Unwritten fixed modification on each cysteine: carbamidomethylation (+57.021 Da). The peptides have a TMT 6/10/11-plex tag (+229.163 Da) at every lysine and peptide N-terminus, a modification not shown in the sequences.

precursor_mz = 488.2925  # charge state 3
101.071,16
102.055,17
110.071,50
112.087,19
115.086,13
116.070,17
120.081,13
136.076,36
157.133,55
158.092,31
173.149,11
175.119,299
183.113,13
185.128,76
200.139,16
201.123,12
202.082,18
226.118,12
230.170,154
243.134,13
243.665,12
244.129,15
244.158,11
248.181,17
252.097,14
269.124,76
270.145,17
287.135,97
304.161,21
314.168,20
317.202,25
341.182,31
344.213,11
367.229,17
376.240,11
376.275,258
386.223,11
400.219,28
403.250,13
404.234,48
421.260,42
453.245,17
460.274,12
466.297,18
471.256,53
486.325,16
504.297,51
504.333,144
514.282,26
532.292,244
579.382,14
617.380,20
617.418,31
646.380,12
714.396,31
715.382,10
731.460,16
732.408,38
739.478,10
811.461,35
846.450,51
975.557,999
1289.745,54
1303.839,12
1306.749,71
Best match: SSQLSNLQK 0.99
Modified residues: only the fixed ones
Chemical formula: C57[13C]8H113N15[15N]2O20
Matched intensity: 33%
Bonds covered: 7 of 8
Protein match: Lamin-B1 (LMNB1, P20700)
Taxon: Homo sapiens
Observed mass: 1461.856 Da
Peptide ends: one end was not made by the enzyme
Order not shown by the fragments: L4-S5
Assigned peaks: 101.071 immonium Q | 230.170 cleaved tag | 244.158 y2-NH3^2 | 317.202 b1 | 376.240 a2 | 376.275 y1 | 386.223 b2-H2O | 404.234 b2 | 466.297 y6^2 | 486.325 y2-H2O | 504.297 a3 | 504.333 y2 | 514.282 b3-H2O | 532.292 b3 | 617.418 y3 | 714.396 b5-H2O | 715.382 b5-NH3 | 731.460 y4 | 732.408 b5 | 846.450 b6

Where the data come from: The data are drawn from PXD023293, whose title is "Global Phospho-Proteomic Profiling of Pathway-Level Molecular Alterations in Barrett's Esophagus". The sample analysed here came from Homo sapiens. The sample: material: esophageal biopsy; multiplexed: Barrett's esophagus, paired adjacent normal and non-Barrett's control biopsies. The digest was prepared with trypsin. MS used: Q Exactive HF-X. Note that fragments of known charge are reported as if singly charged.